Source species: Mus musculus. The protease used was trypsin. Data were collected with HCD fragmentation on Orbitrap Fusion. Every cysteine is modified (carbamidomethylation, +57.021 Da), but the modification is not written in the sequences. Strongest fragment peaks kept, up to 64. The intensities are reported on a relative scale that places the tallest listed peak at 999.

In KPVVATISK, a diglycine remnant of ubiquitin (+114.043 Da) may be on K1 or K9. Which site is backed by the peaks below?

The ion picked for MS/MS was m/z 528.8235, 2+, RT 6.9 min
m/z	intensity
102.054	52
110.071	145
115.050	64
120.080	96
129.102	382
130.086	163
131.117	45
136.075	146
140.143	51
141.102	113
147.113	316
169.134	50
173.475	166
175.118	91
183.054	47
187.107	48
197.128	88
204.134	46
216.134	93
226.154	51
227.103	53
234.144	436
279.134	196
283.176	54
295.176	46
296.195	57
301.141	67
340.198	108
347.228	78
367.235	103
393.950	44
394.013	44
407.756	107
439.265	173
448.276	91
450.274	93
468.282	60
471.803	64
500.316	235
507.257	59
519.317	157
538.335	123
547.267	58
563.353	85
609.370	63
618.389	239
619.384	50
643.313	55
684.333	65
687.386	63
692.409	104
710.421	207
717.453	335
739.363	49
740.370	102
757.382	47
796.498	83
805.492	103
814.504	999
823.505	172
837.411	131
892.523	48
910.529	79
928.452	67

site: K1 | peptide: K[+114.0429]PVVATISK. There is a fit between y2 at 234.144, y7 at 717.453 and y8 at 814.504 and K1, and none between y2 at 234.144, y7 at 717.453 and y8 at 814.504 and K9.

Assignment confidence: 99%
Assignments: 129.102: y1-H2O | 130.086: y1-NH3 | 147.113: y1 | 169.134: internal-PV-CO | 197.128: internal-PV | 216.134: y2-H2O | 234.144: y2 | 296.195: internal-PVV | 340.198: b2 | 347.228: y3 | 367.235: internal-PVVA | 407.756: y8²⁺ | 439.265: b3 | 448.276: y4 | 468.282: internal-PVVAT | 519.317: y5 | 538.335: b4 | 609.370: b5 | 618.389: y6 | 692.409: b6-H2O | 710.421: b6 | 717.453: y7 | 796.498: y8-H2O | 805.492: b7-H2O | 814.504: y8 | 823.505: b7 | 892.523: b8-H2O | 910.529: b8